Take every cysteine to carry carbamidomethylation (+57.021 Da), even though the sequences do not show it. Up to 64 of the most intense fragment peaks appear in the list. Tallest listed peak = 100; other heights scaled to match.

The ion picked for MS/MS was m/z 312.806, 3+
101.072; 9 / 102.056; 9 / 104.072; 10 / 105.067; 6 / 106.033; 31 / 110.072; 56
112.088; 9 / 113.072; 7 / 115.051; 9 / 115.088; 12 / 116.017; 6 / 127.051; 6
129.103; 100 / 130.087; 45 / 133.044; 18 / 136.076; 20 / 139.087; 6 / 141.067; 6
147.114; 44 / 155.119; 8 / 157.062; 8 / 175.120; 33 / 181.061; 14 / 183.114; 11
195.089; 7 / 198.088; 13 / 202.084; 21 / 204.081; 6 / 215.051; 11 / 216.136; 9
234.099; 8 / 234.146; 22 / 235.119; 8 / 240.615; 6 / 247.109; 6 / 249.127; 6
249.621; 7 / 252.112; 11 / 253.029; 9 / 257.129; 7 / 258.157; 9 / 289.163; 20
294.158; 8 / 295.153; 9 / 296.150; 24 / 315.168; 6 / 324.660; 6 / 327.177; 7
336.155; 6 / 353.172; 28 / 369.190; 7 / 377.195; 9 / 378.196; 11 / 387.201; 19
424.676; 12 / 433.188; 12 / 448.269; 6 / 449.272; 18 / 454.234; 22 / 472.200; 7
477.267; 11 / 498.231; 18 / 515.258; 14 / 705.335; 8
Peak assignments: 147.114 -> y1 +K, 234.146 -> y2 +S, 454.234 -> y4 +GY, 296.150 -> y5^2 +H, 324.660 -> y6^2 +G, 705.335 -> y7 +G, 353.172 -> y7^2, 433.188 -> y8^2 +C, 129.103 -> y1-18, 130.087 -> y1-17, 216.136 -> y2-18, 424.676 -> y8-17^2, 204.081 -> a2, 252.112 -> int(GGH), 110.072 -> imm H, 133.044 -> imm C(cam), 136.076 -> imm Y
First choice: ACGGHGYSK
Confidence in the match: 99%
Molecular formula: C38H57N13O13S; Matched intensity: 48%; From protein: Peroxisomal acyl-coenzyme A oxidase 2 (ACOX2, Q99424); Taxon: Homo sapiens; Order not shown by the fragments: G6-Y7

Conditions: Sample origin: Homo sapiens. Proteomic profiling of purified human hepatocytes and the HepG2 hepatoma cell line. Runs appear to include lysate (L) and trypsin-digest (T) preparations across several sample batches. Proteins were subjected to digestion with trypsin. Fragment ions were generated by HCD.